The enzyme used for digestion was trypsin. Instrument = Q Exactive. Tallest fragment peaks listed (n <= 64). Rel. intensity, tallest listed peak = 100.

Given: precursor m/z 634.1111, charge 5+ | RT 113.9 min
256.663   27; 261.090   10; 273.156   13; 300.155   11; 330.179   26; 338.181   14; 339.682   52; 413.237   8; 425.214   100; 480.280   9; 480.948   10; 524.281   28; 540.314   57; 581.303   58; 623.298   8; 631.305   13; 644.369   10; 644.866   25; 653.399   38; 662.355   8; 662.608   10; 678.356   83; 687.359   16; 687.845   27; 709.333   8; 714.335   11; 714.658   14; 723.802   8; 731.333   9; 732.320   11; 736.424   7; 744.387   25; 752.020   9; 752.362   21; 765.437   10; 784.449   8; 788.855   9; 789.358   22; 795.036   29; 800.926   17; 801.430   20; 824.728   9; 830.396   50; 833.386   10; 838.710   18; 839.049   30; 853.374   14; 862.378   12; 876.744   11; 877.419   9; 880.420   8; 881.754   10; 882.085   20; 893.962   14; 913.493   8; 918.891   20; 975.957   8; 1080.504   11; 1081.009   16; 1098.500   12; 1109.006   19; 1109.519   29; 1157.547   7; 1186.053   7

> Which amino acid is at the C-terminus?
The residue is arginine (R).

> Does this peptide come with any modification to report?
None.

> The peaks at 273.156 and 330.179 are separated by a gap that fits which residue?
A residue mass of 57.021, that of glycine (G), matches the observed gap of 57.023.

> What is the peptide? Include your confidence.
{"SGKGPILMELQTYRYHGHSMSDPGVSYR": "99%"}

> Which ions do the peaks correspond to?
261.09: int(ME)
273.16: b3
330.18: b4
338.18: y2
339.68: y6^2
425.21: y3
524.28: y4
540.31: b6
581.30: y5
653.40: b7
678.36: y6
714.34: y18^3
752.02: y19^3
752.36: y19^3 isotope
784.45: b8
795.04: y20^3
830.40: b22^3
838.71: y21^3
839.05: y21^3 isotope
880.42: y8
881.75: b24^3
882.09: b24^3 isotope
913.49: b9
1098.50: y10

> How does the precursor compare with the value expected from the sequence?
Against the calculated m/z of 634.1098, the error is +2.1 ppm.